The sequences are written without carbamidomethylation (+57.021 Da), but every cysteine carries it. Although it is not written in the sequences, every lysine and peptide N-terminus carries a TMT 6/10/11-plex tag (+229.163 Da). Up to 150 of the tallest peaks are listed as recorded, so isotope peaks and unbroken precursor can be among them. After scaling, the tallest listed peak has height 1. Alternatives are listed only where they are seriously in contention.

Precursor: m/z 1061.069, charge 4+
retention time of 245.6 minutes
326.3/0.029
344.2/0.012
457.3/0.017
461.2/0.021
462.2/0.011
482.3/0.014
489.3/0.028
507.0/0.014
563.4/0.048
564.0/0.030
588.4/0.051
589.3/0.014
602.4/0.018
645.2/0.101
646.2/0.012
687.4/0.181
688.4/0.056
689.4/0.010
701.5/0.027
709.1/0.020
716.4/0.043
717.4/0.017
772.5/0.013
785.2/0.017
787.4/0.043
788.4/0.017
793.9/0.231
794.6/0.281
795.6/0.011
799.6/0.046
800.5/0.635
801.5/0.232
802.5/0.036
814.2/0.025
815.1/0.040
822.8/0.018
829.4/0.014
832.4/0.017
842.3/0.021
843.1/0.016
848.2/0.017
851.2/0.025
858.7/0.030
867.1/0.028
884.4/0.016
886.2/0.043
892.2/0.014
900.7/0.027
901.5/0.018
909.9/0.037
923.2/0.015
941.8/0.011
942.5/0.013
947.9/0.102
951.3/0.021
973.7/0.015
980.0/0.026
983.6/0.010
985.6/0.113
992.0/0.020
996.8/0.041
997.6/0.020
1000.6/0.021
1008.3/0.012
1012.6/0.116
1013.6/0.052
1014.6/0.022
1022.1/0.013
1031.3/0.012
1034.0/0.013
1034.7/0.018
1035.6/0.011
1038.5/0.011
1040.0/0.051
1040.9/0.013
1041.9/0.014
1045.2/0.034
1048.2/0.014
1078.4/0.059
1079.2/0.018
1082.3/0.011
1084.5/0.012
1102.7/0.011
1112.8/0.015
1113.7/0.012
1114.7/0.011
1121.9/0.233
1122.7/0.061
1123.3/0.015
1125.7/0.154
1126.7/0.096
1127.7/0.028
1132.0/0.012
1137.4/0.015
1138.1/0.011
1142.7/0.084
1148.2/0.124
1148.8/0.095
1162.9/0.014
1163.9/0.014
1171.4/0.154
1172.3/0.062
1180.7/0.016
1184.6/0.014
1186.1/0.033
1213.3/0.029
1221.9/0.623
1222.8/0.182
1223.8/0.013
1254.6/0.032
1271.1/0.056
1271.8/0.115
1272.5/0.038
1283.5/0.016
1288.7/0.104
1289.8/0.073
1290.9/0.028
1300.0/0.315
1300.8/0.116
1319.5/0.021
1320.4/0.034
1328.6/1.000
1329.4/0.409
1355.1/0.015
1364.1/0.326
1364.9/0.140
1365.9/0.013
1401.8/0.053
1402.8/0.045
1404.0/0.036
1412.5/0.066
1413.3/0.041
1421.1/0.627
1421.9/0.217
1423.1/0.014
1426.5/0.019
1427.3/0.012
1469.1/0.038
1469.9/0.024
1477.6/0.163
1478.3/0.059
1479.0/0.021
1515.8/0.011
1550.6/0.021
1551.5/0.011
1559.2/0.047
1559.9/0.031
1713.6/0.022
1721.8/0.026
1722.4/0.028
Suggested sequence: NIMVIPDLYLNAGGVTVSYFEWLKNLNHVSYGR
Conf.: confident, 99%
Molecular formula: C191[13C]8H304N46[15N]2O52S; Calculated mass: 4240.2549 Da; Intensity explained: 58%; Measured neutral mass: 4240.247 Da; Stretches of unproven order: N1-M3, P6-D7, L8-Y9, S18-R33
Peak identities:
588.4	b3
589.3	b3 M+1
645.2	b9^2
687.4	b4
688.4	b4 M+1
793.9	b12^2
800.5	b5
801.5	b5 M+1
947.9	y23^3
985.6	y24^3
1000.6	b17^2
1012.6	b7
1013.6	b7 M+1
1121.9	y16^2
1125.7	b8 or b19^2
1148.2	y28^3
1171.4	y17^2
1221.9	y18^2
1271.1	y19^2
1288.7	b9
1289.8	b9 M+1
1300.0	y20^2
1328.6	y21^2
1364.1	y22^2
1401.8	b10
1402.8	b10 M+1
1421.1	y23^2
1477.6	y24^2

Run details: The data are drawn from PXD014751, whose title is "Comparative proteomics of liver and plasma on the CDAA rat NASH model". Sampled organism(s): Rattus norvegicus. Experimental condition: strain: Han Wistar (RjHan:WI); time: 12 weeks on diet; diet: CDAA and CSAA animals mixed in one TMT plex. The digesting enzyme was trypsin. Spectra from Orbitrap Fusion Lumos, fragmentation method CID. Fragments were measured at unit resolution, so match them within 0.5 m/z.